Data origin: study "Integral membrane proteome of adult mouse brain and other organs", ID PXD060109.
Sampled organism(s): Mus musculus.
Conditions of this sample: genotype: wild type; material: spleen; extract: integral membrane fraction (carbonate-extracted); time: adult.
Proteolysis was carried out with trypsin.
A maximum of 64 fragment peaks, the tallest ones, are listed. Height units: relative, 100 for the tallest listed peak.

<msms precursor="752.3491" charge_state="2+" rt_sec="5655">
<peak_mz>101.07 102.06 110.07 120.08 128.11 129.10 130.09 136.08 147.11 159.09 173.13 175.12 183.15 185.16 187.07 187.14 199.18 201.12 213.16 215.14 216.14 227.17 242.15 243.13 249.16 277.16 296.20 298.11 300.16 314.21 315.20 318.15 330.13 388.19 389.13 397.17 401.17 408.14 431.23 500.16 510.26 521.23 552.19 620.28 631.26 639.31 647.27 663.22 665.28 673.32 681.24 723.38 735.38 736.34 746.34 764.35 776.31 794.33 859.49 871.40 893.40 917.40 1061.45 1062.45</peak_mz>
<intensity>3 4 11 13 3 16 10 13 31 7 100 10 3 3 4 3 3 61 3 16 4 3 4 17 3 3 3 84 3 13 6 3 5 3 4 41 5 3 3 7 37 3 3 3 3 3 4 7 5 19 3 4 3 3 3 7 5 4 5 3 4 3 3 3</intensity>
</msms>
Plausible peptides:
  SILEGSDEYLVC[+47.9847]K, fair, 80%
Measured neutral mass: 1502.684 Da
Annotation:
imm. E 102.06
y1-H2O 129.10
y1-NH3 130.09
imm. Y 136.08
y1 147.11
a2 173.13
internal-LV-CO 185.16
internal-EG 187.07
internal-IL-CO 199.18
b2 201.12
internal-LV 213.16
internal-LE-CO 215.14
internal-IL 227.17
internal-LE 243.13
internal-YL-CO 249.16
internal-YL 277.16
b3-H2O 296.20
y2 298.11
internal-LEG 300.16
b3 314.21
internal-EGSD 389.13
y3 397.17
internal-DEY 408.14
y4 510.26
y5 673.32
y7 917.40
y9 1061.45
y9 M+1 1062.45